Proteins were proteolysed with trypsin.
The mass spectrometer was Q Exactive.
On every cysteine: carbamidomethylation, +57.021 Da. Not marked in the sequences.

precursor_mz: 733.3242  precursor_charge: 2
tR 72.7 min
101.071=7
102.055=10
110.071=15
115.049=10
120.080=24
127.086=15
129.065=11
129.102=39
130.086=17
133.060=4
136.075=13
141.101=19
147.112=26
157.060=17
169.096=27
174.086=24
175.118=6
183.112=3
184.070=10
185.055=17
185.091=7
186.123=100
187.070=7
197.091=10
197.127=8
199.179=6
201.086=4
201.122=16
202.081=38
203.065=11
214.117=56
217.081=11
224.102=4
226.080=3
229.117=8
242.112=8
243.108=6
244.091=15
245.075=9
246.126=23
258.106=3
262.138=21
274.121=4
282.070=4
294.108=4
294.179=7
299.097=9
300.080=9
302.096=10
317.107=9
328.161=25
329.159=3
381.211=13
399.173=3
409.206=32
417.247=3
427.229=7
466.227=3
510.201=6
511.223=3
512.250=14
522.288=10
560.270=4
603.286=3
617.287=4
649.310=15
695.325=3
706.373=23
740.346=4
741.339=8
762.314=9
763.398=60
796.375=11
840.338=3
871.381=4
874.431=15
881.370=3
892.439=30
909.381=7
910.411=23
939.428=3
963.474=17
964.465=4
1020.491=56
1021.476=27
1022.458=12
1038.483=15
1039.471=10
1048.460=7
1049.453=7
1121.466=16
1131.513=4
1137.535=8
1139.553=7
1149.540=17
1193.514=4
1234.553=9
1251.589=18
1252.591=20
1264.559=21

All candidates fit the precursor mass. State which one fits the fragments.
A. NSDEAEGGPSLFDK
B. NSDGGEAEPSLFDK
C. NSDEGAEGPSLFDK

Option C.

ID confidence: firm
Peak identities:
- 102.055: imm. E
- 120.080: imm. F
- 129.102: y1-18
- 130.086: y1-17
- 147.112: y1
- 174.086: a2
- 184.070: b2-18
- 185.055: b2-17
- 202.081: b2
- 224.102: GPS-18 internal
- 242.112: GPS internal
- 258.106: EGA internal
- 262.138: y2
- 299.097: b3-18
- 300.080: b3-17
- 302.096: DEG internal
- 317.107: b3
- 409.206: y3
- 522.288: y4
- 560.270: PSLFD internal
- 706.373: y6
- 763.398: y7
- 874.431: y8-18
- 892.439: y8
- 963.474: y9
- 1020.491: y10
- 1131.513: y11-18
- 1149.540: y11
- 1264.559: y12
Probable co-eluting peptide: NVNVQNFHMSFK (2+), giving b2 214.117, y2 294.179, b3 328.161, y3 381.211, b4 427.229, y4 512.250, y5 649.310, y6 796.375, y8 1038.483, y10 1251.589